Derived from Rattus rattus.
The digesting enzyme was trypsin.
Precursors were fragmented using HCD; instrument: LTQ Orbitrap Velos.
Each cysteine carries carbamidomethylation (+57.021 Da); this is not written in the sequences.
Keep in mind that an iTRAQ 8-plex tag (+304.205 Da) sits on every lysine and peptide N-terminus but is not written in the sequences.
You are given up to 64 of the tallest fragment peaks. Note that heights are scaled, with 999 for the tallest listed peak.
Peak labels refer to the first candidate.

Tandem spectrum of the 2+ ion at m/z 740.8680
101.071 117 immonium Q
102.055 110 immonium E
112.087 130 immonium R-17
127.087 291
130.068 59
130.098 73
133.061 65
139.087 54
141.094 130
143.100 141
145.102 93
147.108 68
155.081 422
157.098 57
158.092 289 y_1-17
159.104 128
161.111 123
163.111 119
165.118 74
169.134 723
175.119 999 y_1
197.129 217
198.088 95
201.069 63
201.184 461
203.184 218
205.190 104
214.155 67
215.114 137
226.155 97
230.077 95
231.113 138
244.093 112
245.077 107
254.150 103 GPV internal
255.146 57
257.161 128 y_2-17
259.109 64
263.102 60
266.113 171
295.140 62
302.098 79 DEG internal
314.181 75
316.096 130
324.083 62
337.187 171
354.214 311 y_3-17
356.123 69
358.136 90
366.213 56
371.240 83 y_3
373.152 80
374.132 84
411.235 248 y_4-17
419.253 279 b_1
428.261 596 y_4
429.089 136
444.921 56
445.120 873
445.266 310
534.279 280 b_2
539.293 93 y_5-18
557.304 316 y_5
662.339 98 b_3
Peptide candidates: {"NDQFDEGPVR": 0.99}
Mods: only the fixed ones
Molecular formula: C56[13C]7H97N18[15N]O22
Monoisotopic mass: 1479.7261 Da
Explained intensity: 37%
Bond coverage: 7 of 9
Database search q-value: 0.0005
Precursor neutral mass: 1479.721 Da
Order not fixed by the main ion series: F4-D5, P8-V9